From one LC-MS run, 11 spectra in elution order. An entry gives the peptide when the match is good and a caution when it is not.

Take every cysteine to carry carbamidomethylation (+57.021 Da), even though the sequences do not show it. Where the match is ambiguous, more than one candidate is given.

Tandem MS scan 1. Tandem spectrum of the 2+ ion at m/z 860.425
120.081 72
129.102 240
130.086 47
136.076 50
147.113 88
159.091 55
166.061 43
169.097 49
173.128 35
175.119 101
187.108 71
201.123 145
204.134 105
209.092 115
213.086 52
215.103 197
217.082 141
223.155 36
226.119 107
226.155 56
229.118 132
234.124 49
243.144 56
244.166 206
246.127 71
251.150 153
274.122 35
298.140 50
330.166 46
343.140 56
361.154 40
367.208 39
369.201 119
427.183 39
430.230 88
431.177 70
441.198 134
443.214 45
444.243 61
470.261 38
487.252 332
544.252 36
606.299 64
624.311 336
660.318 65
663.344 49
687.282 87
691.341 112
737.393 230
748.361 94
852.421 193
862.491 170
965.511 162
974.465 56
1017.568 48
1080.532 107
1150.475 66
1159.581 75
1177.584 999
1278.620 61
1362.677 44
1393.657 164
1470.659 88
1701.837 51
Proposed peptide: NKN[Deamidated]NACGIANLASFPK
Est. probability: 0.75
Close rivals: something unlisted, 0.25
Fragment annotation:
120.081 72 immonium F
129.102 240 y1-H2O
130.086 47 y1-NH3
136.076 50 unknown
147.113 88 y1
159.091 55 unknown
166.061 43 unknown
169.097 49 unknown
173.128 35 unknown
175.119 101 unknown
187.108 71 unknown
201.123 145 unknown
204.134 105 unknown
209.092 115 unknown
213.086 52 unknown
215.103 197 unknown
217.082 141 unknown
223.155 36 unknown
226.119 107 b2-NH3
226.155 56 y2-H2O
229.118 132 unknown
234.124 49 unknown
243.144 56 b2
244.166 206 y2
246.127 71 unknown
251.150 153 unknown
274.122 35 unknown
298.140 50 unknown
330.166 46 unknown
343.140 56 unknown
361.154 40 unknown
367.208 39 unknown
369.201 119 unknown
427.183 39 unknown
430.230 88 unknown
431.177 70 unknown
441.198 134 unknown
443.214 45 unknown
444.243 61 unknown
470.261 38 unknown
487.252 332 unknown
544.252 36 unknown
606.299 64 unknown
624.311 336 unknown
660.318 65 unknown
663.344 49 unknown
687.282 87 unknown
691.341 112 unknown
737.393 230 unknown
748.361 94 unknown
852.421 193 unknown
862.491 170 unknown
965.511 162 unknown
974.465 56 unknown
1017.568 48 y10
1080.532 107 unknown
1150.475 66 unknown
1159.581 75 y11-H2O
1177.584 999 y11
1278.620 61 unknown
1362.677 44 y13
1393.657 164 unknown
1470.659 88 unknown
1701.837 51 unknown

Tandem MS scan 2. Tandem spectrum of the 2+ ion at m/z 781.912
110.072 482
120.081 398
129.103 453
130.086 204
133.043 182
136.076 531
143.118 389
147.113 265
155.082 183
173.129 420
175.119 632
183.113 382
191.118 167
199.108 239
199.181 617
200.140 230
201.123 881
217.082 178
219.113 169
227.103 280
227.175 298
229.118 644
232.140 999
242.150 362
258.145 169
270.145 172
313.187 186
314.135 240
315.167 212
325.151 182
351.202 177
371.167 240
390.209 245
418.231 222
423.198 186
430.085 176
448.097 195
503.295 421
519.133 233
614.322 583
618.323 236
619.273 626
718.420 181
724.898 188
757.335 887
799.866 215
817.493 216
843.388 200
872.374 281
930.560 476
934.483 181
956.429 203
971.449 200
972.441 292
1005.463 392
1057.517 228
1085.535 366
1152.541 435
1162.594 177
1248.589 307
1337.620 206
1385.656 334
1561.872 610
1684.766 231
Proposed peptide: VTSLTACLVN[Deamidated]QSLR
Est. probability: 0.80
Close rivals: something unlisted, 0.20
Fragment annotation:
110.072 482 unknown
120.081 398 unknown
129.103 453 unknown
130.086 204 unknown
133.043 182 immonium C(cam)
136.076 531 unknown
143.118 389 unknown
147.113 265 unknown
155.082 183 unknown
173.129 420 a2
175.119 632 y1
183.113 382 b2-H2O
191.118 167 unknown
199.108 239 unknown
199.181 617 unknown
200.140 230 unknown
201.123 881 b2
217.082 178 unknown
219.113 169 unknown
227.103 280 unknown
227.175 298 unknown
229.118 644 unknown
232.140 999 unknown
242.150 362 unknown
258.145 169 unknown
270.145 172 b3-H2O
313.187 186 unknown
314.135 240 unknown
315.167 212 unknown
325.151 182 unknown
351.202 177 unknown
371.167 240 unknown
390.209 245 unknown
418.231 222 unknown
423.198 186 unknown
430.085 176 unknown
448.097 195 unknown
503.295 421 y4
519.133 233 unknown
614.322 583 unknown
618.323 236 y5
619.273 626 unknown
718.420 181 unknown
724.898 188 unknown
757.335 887 unknown
799.866 215 unknown
817.493 216 unknown
843.388 200 unknown
872.374 281 unknown
930.560 476 unknown
934.483 181 unknown
956.429 203 unknown
971.449 200 unknown
972.441 292 unknown
1005.463 392 unknown
1057.517 228 unknown
1085.535 366 unknown
1152.541 435 unknown
1162.594 177 y10
1248.589 307 unknown
1337.620 206 unknown
1385.656 334 unknown
1561.872 610 unknown
1684.766 231 unknown

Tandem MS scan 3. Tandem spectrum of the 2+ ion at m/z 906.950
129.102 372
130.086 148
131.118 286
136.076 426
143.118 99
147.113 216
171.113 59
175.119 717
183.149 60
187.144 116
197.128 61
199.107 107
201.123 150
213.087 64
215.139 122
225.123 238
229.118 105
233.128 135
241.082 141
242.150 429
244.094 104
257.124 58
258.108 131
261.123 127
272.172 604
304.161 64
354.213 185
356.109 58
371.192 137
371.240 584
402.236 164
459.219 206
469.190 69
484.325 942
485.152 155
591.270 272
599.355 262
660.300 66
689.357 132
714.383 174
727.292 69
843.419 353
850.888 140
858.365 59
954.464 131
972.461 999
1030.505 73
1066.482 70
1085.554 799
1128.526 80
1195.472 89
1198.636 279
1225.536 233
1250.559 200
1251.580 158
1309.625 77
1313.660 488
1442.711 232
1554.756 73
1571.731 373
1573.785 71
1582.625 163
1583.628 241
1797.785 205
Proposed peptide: LQEEDLIEEDDIPVR
Est. probability: 0.99
Matched intensity: 55%; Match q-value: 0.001
Fragment annotation:
129.102 372 unknown
130.086 148 unknown
131.118 286 unknown
136.076 426 unknown
143.118 99 unknown
147.113 216 unknown
171.113 59 unknown
175.119 717 y1
183.149 60 unknown
187.144 116 unknown
197.128 61 int(PV)
199.107 107 unknown
201.123 150 int(DL-CO)
213.087 64 unknown
215.139 122 unknown
225.123 238 b2-NH3
229.118 105 int(DL)
233.128 135 unknown
241.082 141 unknown
242.150 429 b2
244.094 104 unknown
257.124 58 unknown
258.108 131 int(QE)
261.123 127 unknown
272.172 604 unknown
304.161 64 unknown
354.213 185 y3-NH3
356.109 58 unknown
371.192 137 b3
371.240 584 y3
402.236 164 unknown
459.219 206 unknown
469.190 69 unknown
484.325 942 y4
485.152 155 unknown
591.270 272 unknown
599.355 262 y5
660.300 66 unknown
689.357 132 unknown
714.383 174 y6
727.292 69 unknown
843.419 353 y7
850.888 140 unknown
858.365 59 unknown
954.464 131 y8-H2O
972.461 999 y8
1030.505 73 unknown
1066.482 70 unknown
1085.554 799 y9
1128.526 80 unknown
1195.472 89 unknown
1198.636 279 y10
1225.536 233 unknown
1250.559 200 unknown
1251.580 158 unknown
1309.625 77 unknown
1313.660 488 y11
1442.711 232 y12
1554.756 73 unknown
1571.731 373 y13
1573.785 71 unknown
1582.625 163 unknown
1583.628 241 unknown
1797.785 205 unknown

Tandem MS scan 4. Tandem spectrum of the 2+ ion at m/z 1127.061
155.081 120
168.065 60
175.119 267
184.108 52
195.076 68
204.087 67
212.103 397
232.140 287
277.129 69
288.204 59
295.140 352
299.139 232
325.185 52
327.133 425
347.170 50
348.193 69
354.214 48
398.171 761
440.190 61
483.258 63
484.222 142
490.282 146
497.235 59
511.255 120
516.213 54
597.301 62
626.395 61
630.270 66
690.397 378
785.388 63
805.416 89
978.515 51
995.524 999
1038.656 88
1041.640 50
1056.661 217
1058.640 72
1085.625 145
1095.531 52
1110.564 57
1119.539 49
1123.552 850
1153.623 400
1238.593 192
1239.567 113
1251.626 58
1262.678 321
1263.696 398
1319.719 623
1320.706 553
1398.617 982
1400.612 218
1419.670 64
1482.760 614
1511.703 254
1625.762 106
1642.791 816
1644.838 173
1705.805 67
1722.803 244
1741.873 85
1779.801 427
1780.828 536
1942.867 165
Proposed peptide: YYALVCYGPGLPISTLHDGR with an M+1 precursor
Est. probability: 0.99
Matched intensity: 46%; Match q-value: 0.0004
Fragment annotation:
155.081 120 int(GP)
168.065 60 unknown
175.119 267 y1
184.108 52 unknown
195.076 68 unknown
204.087 67 unknown
212.103 397 int(GPG)
232.140 287 y2
277.129 69 unknown
288.204 59 unknown
295.140 352 unknown
299.139 232 a2
325.185 52 int(GPGL)
327.133 425 b2
347.170 50 y3
348.193 69 int(YAL)
354.214 48 unknown
398.171 761 b3
440.190 61 unknown
483.258 63 a4
484.222 142 y4
490.282 146 unknown
497.235 59 unknown
511.255 120 b4
516.213 54 unknown
597.301 62 y5
626.395 61 unknown
630.270 66 unknown
690.397 378 unknown
785.388 63 y7
805.416 89 unknown
978.515 51 y9-NH3
995.524 999 y9
1038.656 88 unknown
1041.640 50 unknown
1056.661 217 unknown
1058.640 72 unknown
1085.625 145 unknown
1095.531 52 unknown
1110.564 57 unknown
1119.539 49 unknown
1123.552 850 unknown
1153.623 400 unknown
1238.593 192 unknown
1239.567 113 b11-H2O
1251.626 58 unknown
1262.678 321 y12
1263.696 398 unknown
1319.719 623 y13
1320.706 553 unknown
1398.617 982 unknown
1400.612 218 unknown
1419.670 64 unknown
1482.760 614 y14
1511.703 254 unknown
1625.762 106 y15-NH3
1642.791 816 y15
1644.838 173 unknown
1705.805 67 unknown
1722.803 244 unknown
1741.873 85 y16
1779.801 427 unknown
1780.828 536 unknown
1942.867 165 unknown

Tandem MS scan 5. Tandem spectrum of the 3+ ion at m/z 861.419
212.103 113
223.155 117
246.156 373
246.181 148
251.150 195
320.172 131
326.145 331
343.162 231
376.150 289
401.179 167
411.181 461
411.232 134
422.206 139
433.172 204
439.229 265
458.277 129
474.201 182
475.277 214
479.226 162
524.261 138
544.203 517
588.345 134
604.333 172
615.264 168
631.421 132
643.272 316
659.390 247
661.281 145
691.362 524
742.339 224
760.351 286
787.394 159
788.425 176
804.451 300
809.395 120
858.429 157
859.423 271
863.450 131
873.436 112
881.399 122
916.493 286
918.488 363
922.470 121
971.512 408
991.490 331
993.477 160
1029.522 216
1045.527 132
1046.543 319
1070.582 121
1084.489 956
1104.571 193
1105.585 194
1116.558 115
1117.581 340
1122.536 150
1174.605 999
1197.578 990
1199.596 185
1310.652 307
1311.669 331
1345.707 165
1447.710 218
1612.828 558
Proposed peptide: GGAGPAELLEEAGPSEAEQEAITAAGR with an M+1 precursor
Est. probability: 0.60
Close rivals: something unlisted, 0.40
Fragment annotation:
212.103 113 unknown
223.155 117 unknown
246.156 373 unknown
246.181 148 unknown
251.150 195 unknown
320.172 131 unknown
326.145 331 unknown
343.162 231 unknown
376.150 289 unknown
401.179 167 unknown
411.181 461 unknown
411.232 134 unknown
422.206 139 unknown
433.172 204 unknown
439.229 265 unknown
458.277 129 unknown
474.201 182 unknown
475.277 214 unknown
479.226 162 unknown
524.261 138 unknown
544.203 517 unknown
588.345 134 y6
604.333 172 unknown
615.264 168 unknown
631.421 132 unknown
643.272 316 unknown
659.390 247 y7
661.281 145 unknown
691.362 524 unknown
742.339 224 unknown
760.351 286 unknown
787.394 159 unknown
788.425 176 y8
804.451 300 unknown
809.395 120 unknown
858.429 157 unknown
859.423 271 unknown
863.450 131 unknown
873.436 112 unknown
881.399 122 unknown
916.493 286 y9
918.488 363 unknown
922.470 121 unknown
971.512 408 unknown
991.490 331 unknown
993.477 160 unknown
1029.522 216 unknown
1045.527 132 y10
1046.543 319 unknown
1070.582 121 unknown
1084.489 956 unknown
1104.571 193 unknown
1105.585 194 unknown
1116.558 115 y11
1117.581 340 unknown
1122.536 150 unknown
1174.605 999 unknown
1197.578 990 unknown
1199.596 185 unknown
1310.652 307 unknown
1311.669 331 unknown
1345.707 165 unknown
1447.710 218 unknown
1612.828 558 unknown

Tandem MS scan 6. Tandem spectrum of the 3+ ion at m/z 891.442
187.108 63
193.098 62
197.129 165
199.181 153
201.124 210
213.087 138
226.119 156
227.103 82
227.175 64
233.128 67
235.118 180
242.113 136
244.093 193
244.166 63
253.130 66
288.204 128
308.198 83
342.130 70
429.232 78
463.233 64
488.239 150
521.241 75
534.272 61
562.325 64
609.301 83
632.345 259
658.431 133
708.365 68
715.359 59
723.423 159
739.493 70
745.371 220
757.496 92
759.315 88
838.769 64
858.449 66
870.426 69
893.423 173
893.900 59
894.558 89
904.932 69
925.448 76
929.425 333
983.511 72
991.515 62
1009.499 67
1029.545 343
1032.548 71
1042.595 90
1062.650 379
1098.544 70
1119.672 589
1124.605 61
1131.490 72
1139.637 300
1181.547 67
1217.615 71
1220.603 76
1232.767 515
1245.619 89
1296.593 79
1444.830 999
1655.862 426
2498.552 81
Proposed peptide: SLQDEGQSAVPPLMTSPEAVVAMGQK with an M+2 precursor
Est. probability: 0.25
Close rivals: SLQDEGQ[Deamidated]SAVPPLMTSPEAVVAMGQK with an M+1 precursor, 0.20; SLQ[Deamidated]DEGQSAVPPLMTSPEAVVAMGQK with an M+1 precursor, 0.15; something unlisted, 0.40
Fragment annotation, taking the likeliest candidate:
187.108 63 unknown
193.098 62 unknown
197.129 165 unknown
199.181 153 unknown
201.124 210 b2
213.087 138 unknown
226.119 156 unknown
227.103 82 unknown
227.175 64 unknown
233.128 67 unknown
235.118 180 unknown
242.113 136 unknown
244.093 193 unknown
244.166 63 unknown
253.130 66 unknown
288.204 128 unknown
308.198 83 unknown
342.130 70 unknown
429.232 78 unknown
463.233 64 y4
488.239 150 unknown
521.241 75 unknown
534.272 61 y5
562.325 64 unknown
609.301 83 unknown
632.345 259 unknown
658.431 133 unknown
708.365 68 unknown
715.359 59 unknown
723.423 159 unknown
739.493 70 unknown
745.371 220 unknown
757.496 92 unknown
759.315 88 unknown
838.769 64 unknown
858.449 66 unknown
870.426 69 unknown
893.423 173 unknown
893.900 59 unknown
894.558 89 unknown
904.932 69 unknown
925.448 76 unknown
929.425 333 unknown
983.511 72 unknown
991.515 62 unknown
1009.499 67 unknown
1029.545 343 y10
1032.548 71 unknown
1042.595 90 unknown
1062.650 379 unknown
1098.544 70 y11-H2O
1119.672 589 unknown
1124.605 61 unknown
1131.490 72 unknown
1139.637 300 unknown
1181.547 67 unknown
1217.615 71 y12
1220.603 76 unknown
1232.767 515 unknown
1245.619 89 unknown
1296.593 79 unknown
1444.830 999 unknown
1655.862 426 y16
2498.552 81 unknown

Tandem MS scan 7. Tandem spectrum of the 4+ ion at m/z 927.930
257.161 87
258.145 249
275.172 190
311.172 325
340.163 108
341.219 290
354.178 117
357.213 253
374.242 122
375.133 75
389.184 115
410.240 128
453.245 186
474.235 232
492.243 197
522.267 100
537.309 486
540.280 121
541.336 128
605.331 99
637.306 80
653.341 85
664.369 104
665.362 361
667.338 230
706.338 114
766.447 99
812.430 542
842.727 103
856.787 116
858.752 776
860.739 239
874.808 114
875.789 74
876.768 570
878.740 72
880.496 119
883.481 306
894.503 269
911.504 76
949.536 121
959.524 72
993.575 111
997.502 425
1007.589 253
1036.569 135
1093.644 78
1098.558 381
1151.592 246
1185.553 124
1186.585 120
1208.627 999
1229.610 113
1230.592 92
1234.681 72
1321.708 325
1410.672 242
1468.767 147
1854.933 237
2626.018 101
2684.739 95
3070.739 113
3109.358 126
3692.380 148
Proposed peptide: LLNLSPQNLVDCVSENDGCGGGYM[Oxidation]TNAFQYVQK with an M+1 precursor
Est. probability: 0.85
Close rivals: something unlisted, 0.15
Matched intensity: 34%; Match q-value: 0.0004
Fragment annotation:
257.161 87 y2-H2O
258.145 249 y2-NH3
275.172 190 y2
311.172 325 unknown
340.163 108 int(PQN)
341.219 290 b3
354.178 117 unknown
357.213 253 y3-NH3
374.242 122 y3
375.133 75 int(VDC)
389.184 115 unknown
410.240 128 unknown
453.245 186 int(PQNL)
474.235 232 unknown
492.243 197 unknown
522.267 100 unknown
537.309 486 y4
540.280 121 unknown
541.336 128 b5
605.331 99 unknown
637.306 80 unknown
653.341 85 unknown
664.369 104 unknown
665.362 361 y5
667.338 230 int(PQNLVD)
706.338 114 unknown
766.447 99 b7
812.430 542 y6
842.727 103 unknown
856.787 116 unknown
858.752 776 unknown
860.739 239 unknown
874.808 114 unknown
875.789 74 unknown
876.768 570 unknown
878.740 72 unknown
880.496 119 b8
883.481 306 unknown
894.503 269 unknown
911.504 76 unknown
949.536 121 unknown
959.524 72 unknown
993.575 111 b9
997.502 425 y8
1007.589 253 unknown
1036.569 135 unknown
1093.644 78 unknown
1098.558 381 y9
1151.592 246 unknown
1185.553 124 unknown
1186.585 120 unknown
1208.627 999 unknown
1229.610 113 unknown
1230.592 92 unknown
1234.681 72 unknown
1321.708 325 unknown
1410.672 242 unknown
1468.767 147 unknown
1854.933 237 unknown
2626.018 101 unknown
2684.739 95 unknown
3070.739 113 unknown
3109.358 126 unknown
3692.380 148 unknown

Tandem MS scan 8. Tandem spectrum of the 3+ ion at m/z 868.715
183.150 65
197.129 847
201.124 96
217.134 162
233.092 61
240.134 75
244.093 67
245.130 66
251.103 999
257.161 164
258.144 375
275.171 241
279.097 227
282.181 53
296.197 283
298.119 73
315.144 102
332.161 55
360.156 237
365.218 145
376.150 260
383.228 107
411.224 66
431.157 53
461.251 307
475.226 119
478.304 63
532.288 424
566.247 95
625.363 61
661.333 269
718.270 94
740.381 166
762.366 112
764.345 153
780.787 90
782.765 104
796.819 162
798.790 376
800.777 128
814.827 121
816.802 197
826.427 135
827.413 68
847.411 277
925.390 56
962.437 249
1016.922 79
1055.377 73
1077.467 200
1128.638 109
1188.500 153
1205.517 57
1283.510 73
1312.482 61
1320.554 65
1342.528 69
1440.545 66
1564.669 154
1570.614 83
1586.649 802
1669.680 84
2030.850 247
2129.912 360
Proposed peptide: DYPVVSIEDPFDQDDWEAWQK + a sodium ion in place of a proton (+21.982 Da) (site open)
Est. probability: 0.90
Fragment annotation:
183.150 65 unknown
197.129 847 int(PV)
201.124 96 int(SI)
217.134 162 int(PF-CO)
233.092 61 unknown
240.134 75 unknown
244.093 67 int(QD)
245.130 66 int(PF)
251.103 999 a2
257.161 164 y2-H2O
258.144 375 y2-NH3
275.171 241 y2
279.097 227 b2
282.181 53 unknown
296.197 283 int(PVV)
298.119 73 unknown
315.144 102 int(WQ)
332.161 55 unknown
360.156 237 int(DPF)
365.218 145 unknown
376.150 260 b3
383.228 107 int(PVVS)
411.224 66 unknown
431.157 53 int(DWE)
461.251 307 y3
475.226 119 b4
478.304 63 unknown
532.288 424 y4
566.247 95 unknown
625.363 61 unknown
661.333 269 y5
718.270 94 unknown
740.381 166 unknown
762.366 112 unknown
764.345 153 unknown
780.787 90 unknown
782.765 104 unknown
796.819 162 unknown
798.790 376 unknown
800.777 128 unknown
814.827 121 unknown
816.802 197 unknown
826.427 135 unknown
827.413 68 unknown
847.411 277 y6
925.390 56 unknown
962.437 249 y7
1016.922 79 unknown
1055.377 73 unknown
1077.467 200 y8
1128.638 109 unknown
1188.500 153 y9-NH3
1205.517 57 y9
1283.510 73 unknown
1312.482 61 unknown
1320.554 65 unknown
1342.528 69 y10
1440.545 66 unknown
1564.669 154 unknown
1570.614 83 unknown
1586.649 802 y12
1669.680 84 unknown
2030.850 247 y16
2129.912 360 y17

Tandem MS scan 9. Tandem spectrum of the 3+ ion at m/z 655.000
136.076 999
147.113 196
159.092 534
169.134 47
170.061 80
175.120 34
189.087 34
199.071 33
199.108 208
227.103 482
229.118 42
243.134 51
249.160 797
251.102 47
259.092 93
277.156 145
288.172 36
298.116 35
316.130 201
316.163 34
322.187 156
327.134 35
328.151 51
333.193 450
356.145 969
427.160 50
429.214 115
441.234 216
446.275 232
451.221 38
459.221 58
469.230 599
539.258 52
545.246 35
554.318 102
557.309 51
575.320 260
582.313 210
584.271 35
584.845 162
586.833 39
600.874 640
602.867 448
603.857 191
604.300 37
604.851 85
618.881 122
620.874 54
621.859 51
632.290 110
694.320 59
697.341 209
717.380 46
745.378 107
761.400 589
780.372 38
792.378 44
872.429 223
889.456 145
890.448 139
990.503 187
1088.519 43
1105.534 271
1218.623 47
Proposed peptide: LYPEEILDTQWELWK
Est. probability: 0.99
Matched intensity: 73%; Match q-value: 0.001; From protein: Cathepsin K (CTSK, A0AC11BD06)
Fragment annotation:
136.076 999 immonium Y
147.113 196 y1
159.092 534 immonium W
169.134 47 unknown
170.061 80 unknown
175.120 34 unknown
189.087 34 unknown
199.071 33 unknown
199.108 208 int(PE-CO)
227.103 482 int(PE)
229.118 42 int(LD)
243.134 51 int(EI)
249.160 797 a2
251.102 47 unknown
259.092 93 int(EE)
277.156 145 b2
288.172 36 unknown
298.116 35 int(WE-H2O)
316.130 201 int(WE)
316.163 34 y2-NH3
322.187 156 unknown
327.134 35 unknown
328.151 51 unknown
333.193 450 y2
356.145 969 int(PEE)
427.160 50 unknown
429.214 115 int(WEL)
441.234 216 unknown
446.275 232 y3
451.221 38 unknown
459.221 58 unknown
469.230 599 int(PEEI)
539.258 52 unknown
545.246 35 unknown
554.318 102 unknown
557.309 51 y4-H2O
575.320 260 y4
582.313 210 int(PEEIL)
584.271 35 unknown
584.845 162 unknown
586.833 39 unknown
600.874 640 unknown
602.867 448 unknown
603.857 191 unknown
604.300 37 a5
604.851 85 unknown
618.881 122 unknown
620.874 54 unknown
621.859 51 unknown
632.290 110 b5
694.320 59 unknown
697.341 209 int(PEEILD)
717.380 46 a6
745.378 107 b6
761.400 589 y5
780.372 38 unknown
792.378 44 unknown
872.429 223 y6-NH3
889.456 145 y6
890.448 139 unknown
990.503 187 y7
1088.519 43 y8-NH3
1105.534 271 y8
1218.623 47 y9

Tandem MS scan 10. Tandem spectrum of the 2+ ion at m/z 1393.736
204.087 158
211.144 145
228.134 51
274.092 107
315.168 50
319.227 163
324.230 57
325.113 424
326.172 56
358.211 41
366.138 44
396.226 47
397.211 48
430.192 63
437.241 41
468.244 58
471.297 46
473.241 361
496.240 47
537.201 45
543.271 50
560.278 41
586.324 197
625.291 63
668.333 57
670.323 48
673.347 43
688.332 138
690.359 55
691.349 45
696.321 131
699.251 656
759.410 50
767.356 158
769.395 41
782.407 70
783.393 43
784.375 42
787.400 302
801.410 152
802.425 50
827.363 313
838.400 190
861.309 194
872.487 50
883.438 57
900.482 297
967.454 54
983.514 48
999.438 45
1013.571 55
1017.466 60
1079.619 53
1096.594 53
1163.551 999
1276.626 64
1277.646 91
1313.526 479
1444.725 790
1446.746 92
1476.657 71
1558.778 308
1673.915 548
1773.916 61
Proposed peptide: LPIFDSQVITINPALPVEAAAEDYAK with an M+1 precursor
Est. probability: 0.98
Matched intensity: 52%; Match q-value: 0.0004
Fragment annotation:
204.087 158 unknown
211.144 145 b2
228.134 51 int(QV)
274.092 107 unknown
315.168 50 int(SQV)
319.227 163 unknown
324.230 57 b3
325.113 424 unknown
326.172 56 int(PVE)
358.211 41 int(PIF)
366.138 44 unknown
396.226 47 int(INPA)
397.211 48 int(PVEA)
430.192 63 int(DSQV)
437.241 41 unknown
468.244 58 int(PVEAA)
471.297 46 b4
473.241 361 int(PIFD)
496.240 47 y4
537.201 45 unknown
543.271 50 unknown
560.278 41 unknown
586.324 197 b5
625.291 63 y5
668.333 57 unknown
670.323 48 unknown
673.347 43 b6
688.332 138 int(PIFDSQ)
690.359 55 unknown
691.349 45 unknown
696.321 131 y6
699.251 656 unknown
759.410 50 unknown
767.356 158 y7
769.395 41 unknown
782.407 70 unknown
783.393 43 b7-H2O
784.375 42 b7-NH3
787.400 302 unknown
801.410 152 b7
802.425 50 unknown
827.363 313 unknown
838.400 190 y8
861.309 194 unknown
872.487 50 a8
883.438 57 unknown
900.482 297 b8
967.454 54 y9
983.514 48 unknown
999.438 45 unknown
1013.571 55 b9
1017.466 60 unknown
1079.619 53 unknown
1096.594 53 b10-H2O
1163.551 999 y11
1276.626 64 y12
1277.646 91 unknown
1313.526 479 unknown
1444.725 790 y14
1446.746 92 unknown
1476.657 71 unknown
1558.778 308 y15
1673.915 548 unknown
1773.916 61 unknown

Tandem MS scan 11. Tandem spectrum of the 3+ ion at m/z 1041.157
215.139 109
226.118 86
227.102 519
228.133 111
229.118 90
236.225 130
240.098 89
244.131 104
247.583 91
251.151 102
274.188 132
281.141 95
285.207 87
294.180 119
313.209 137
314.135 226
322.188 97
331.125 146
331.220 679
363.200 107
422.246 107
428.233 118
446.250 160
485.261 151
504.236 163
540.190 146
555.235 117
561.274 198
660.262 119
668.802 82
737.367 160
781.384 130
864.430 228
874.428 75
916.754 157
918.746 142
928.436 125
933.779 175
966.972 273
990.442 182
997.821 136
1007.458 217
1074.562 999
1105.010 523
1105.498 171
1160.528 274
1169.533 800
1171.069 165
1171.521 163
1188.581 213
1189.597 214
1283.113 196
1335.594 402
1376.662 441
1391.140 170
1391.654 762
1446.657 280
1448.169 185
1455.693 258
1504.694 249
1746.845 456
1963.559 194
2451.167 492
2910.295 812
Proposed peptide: LPESENLEEFWANLIGGVDMVTDDDRR with an M+1 precursor
Est. probability: 0.98
Matched intensity: 53%; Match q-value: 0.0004
Fragment annotation:
215.139 109 unknown
226.118 86 unknown
227.102 519 int(PE)
228.133 111 int(NL)
229.118 90 unknown
236.225 130 unknown
240.098 89 unknown
244.131 104 unknown
247.583 91 unknown
251.151 102 unknown
274.188 132 unknown
281.141 95 y4^2
285.207 87 unknown
294.180 119 unknown
313.209 137 y2-H2O
314.135 226 int(PES)
322.188 97 unknown
331.125 146 int(SEN)
331.220 679 y2
363.200 107 unknown
422.246 107 unknown
428.233 118 y3-H2O
446.250 160 y3
485.261 151 unknown
504.236 163 y8^2
540.190 146 unknown
555.235 117 unknown
561.274 198 y4
660.262 119 unknown
668.802 82 unknown
737.367 160 unknown
781.384 130 y14^2
864.430 228 unknown
874.428 75 unknown
916.754 157 unknown
918.746 142 unknown
928.436 125 unknown
933.779 175 unknown
966.972 273 y17^2
990.442 182 y8-NH3
997.821 136 unknown
1007.458 217 y8
1074.562 999 unknown
1105.010 523 y19^2
1105.498 171 unknown
1160.528 274 y20-H2O^2
1169.533 800 y20^2
1171.069 165 unknown
1171.521 163 b10-NH3
1188.581 213 unknown
1189.597 214 unknown
1283.113 196 y22^2
1335.594 402 y12
1376.662 441 unknown
1391.140 170 y24^2
1391.654 762 unknown
1446.657 280 y25-H2O^2
1448.169 185 unknown
1455.693 258 unknown
1504.694 249 unknown
1746.845 456 y16
1963.559 194 unknown
2451.167 492 y21
2910.295 812 y25

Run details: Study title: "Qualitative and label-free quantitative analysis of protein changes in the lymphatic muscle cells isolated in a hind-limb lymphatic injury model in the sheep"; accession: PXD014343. Source organism: Ovis aries. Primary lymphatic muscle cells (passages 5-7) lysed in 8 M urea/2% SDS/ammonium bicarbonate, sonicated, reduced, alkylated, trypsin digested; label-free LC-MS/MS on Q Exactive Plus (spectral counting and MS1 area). Recorded for this sample: material: primary lymphatic muscle cells (cultured); medium: DMEM high glucose with 10% fetal bovine serum; pooling: cells pooled from three sheep by leg of origin. Cleavage enzyme: trypsin.